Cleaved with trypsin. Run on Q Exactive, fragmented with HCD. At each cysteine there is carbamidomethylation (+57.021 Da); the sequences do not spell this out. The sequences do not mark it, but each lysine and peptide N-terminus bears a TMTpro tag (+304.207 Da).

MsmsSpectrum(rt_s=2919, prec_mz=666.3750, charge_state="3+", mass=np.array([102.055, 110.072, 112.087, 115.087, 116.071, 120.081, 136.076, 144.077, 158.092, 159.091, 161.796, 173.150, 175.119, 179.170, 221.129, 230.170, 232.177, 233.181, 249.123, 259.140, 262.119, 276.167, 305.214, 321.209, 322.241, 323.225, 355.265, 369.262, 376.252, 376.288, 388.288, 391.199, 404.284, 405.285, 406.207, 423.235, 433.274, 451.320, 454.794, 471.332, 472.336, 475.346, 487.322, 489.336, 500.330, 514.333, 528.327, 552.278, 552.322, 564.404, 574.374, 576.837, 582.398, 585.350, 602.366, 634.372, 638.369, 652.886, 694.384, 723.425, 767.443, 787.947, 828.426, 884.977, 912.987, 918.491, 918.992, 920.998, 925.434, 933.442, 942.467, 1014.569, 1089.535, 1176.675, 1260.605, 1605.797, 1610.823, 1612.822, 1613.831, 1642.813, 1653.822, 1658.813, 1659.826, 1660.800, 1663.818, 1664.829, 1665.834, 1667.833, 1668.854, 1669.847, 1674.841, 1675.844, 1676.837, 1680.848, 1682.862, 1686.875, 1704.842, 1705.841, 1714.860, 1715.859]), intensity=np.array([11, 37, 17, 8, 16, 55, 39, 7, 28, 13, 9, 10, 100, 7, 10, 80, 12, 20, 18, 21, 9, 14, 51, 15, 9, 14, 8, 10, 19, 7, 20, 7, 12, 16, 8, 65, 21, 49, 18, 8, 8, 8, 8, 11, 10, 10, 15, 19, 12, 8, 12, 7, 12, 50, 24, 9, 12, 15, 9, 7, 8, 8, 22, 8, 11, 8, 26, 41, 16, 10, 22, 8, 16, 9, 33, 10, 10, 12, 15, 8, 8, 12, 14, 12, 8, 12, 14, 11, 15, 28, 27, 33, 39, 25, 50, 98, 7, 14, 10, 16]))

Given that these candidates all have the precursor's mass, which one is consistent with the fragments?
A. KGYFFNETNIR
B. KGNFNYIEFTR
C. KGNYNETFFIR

The answer is B.

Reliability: secure, 99%
Peak labels: 102.06 [imm E], 112.09 [imm R-NH3], 120.08 [imm F], 136.08 [imm Y], 158.09 [y1-NH3], 175.12 [y1], 259.14 [y2-NH3], 276.17 [y2], 305.21 [intact tag], 369.26 [b1^2], 391.20 [int. NYI], 406.21 [y3-NH3], 423.24 [y3], 454.79 [b3^2], 528.33 [b4^2], 552.28 [y4], 576.84 [b5-NH3^2], 585.35 [b5^2], 723.43 [b7^2], 787.95 [b8^2], 828.43 [y6], 925.43 [y7-NH3], 942.47 [y7], 1089.54 [y8], 1260.61 [y10]